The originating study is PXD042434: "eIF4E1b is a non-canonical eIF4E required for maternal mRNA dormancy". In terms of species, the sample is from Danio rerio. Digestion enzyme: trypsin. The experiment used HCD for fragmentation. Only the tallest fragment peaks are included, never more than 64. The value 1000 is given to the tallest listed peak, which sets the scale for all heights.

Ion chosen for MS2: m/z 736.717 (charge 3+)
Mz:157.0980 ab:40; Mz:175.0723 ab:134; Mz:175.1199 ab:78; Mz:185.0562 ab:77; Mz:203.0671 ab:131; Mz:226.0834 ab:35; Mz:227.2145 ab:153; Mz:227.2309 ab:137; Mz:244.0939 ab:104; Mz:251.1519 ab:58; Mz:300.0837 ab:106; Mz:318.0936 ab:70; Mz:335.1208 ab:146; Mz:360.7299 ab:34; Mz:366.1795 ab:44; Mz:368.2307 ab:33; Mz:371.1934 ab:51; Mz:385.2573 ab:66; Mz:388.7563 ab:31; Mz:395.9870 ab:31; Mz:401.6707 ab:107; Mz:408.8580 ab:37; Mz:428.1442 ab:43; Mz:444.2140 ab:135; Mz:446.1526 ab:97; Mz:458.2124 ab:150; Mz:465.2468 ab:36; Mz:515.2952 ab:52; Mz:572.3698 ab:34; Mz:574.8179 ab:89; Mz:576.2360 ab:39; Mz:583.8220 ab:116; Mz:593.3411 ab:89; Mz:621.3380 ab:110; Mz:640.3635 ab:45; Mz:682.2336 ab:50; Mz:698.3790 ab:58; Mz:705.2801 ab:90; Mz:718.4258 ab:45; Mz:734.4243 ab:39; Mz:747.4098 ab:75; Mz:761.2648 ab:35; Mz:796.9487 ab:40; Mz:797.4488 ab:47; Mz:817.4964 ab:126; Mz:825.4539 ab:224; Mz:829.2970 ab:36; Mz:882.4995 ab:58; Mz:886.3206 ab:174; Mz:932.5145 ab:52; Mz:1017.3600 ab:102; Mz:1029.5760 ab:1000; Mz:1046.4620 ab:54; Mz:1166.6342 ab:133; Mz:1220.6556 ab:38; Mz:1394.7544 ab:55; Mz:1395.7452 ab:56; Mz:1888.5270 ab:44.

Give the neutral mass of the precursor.
2207.129 Da. Working: subtract the proton mass 1.00728 from the m/z, then multiply by 3.

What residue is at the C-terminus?
R, that is, arginine.

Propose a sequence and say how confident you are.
{"DSDQLGVVDLHPDVFSVPIR": "99%"}

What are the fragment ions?
157.10 (internal-GV); 175.07 (a(2)+); 175.12 (y(1)+); 185.06 (b(2)-H2O+); 203.07 (b(2)+); 244.09 (internal-DQ); 251.15 (internal-LH); 300.08 (b(3)-H2O+); 318.09 (b(3)+); 366.18 (internal-DLH); 368.23 (y(3)-NH3+); 371.19 (internal-GVVD); 385.26 (y(3)+); 428.14 (b(4)-H2O+); 444.21 (internal-SDQL); 446.15 (b(4)+); 465.25 (internal-VDLH); 515.30 (y(9)++); 574.82 (y(10)-H2O++); 583.82 (y(10)++); 640.36 (y(11)++); 698.38 (y(19)+++); 718.43 (y(6)+); 747.41 (y(13)++); 796.95 (y(14)++); 797.45 (y(14)++ M+1); 817.50 (y(7)+); 825.45 (y(15)++); 932.51 (y(8)+); 1029.58 (y(9)+); 1166.63 (y(10)+); 1394.75 (y(12)+)